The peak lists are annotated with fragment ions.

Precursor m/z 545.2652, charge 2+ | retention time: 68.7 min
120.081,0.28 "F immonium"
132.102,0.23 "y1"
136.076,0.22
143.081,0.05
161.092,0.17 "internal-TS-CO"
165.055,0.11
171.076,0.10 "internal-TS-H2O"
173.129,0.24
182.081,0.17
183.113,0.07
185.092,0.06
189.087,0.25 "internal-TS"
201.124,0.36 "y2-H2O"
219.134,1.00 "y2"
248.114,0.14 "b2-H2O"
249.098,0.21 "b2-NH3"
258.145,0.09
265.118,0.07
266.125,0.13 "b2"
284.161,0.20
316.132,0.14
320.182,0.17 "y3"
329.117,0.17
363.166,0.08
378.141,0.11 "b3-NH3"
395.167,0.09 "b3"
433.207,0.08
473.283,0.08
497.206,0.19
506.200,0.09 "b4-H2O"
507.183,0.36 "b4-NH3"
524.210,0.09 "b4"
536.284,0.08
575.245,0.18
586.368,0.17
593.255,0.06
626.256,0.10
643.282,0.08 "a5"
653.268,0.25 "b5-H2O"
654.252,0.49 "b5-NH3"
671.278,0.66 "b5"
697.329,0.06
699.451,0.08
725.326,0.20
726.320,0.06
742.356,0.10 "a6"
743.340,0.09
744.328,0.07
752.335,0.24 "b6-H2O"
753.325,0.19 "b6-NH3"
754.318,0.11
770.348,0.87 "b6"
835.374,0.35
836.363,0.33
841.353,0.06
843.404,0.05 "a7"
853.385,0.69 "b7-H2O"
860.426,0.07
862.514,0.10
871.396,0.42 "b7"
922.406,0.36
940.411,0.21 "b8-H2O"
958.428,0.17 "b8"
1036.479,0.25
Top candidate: QHEEFVTSL [99%]
PTMs: none
Molecular formula: C48H72N12O17
Monoisotopic mass: 1088.5138 Da
Matched intensity: 63%
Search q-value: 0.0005
Protein match: Calcium homeostasis endoplasmic reticulum protein (CHERP, Q8IWX8)
Residues: 320-328
Observed mass: 1088.516 Da
Likely co-fragmented peptide: EVYIIAVQR, 2+, precursor 545.82. Ions: y4 at 473.283; y5 at 586.368; y6 at 699.451; y7 at 862.514

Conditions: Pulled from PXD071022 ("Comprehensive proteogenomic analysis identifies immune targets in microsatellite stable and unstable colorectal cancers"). The sample was prepared from Homo sapiens. Experimental condition: material: primary tumor tissue (colon); clinical group: colorectal adenocarcinoma; extract: HLA class I peptides (W6/32 immunoprecipitation). Was there a digestion step? No, the peptides were measured without protease treatment. Instrument = Orbitrap Ascend.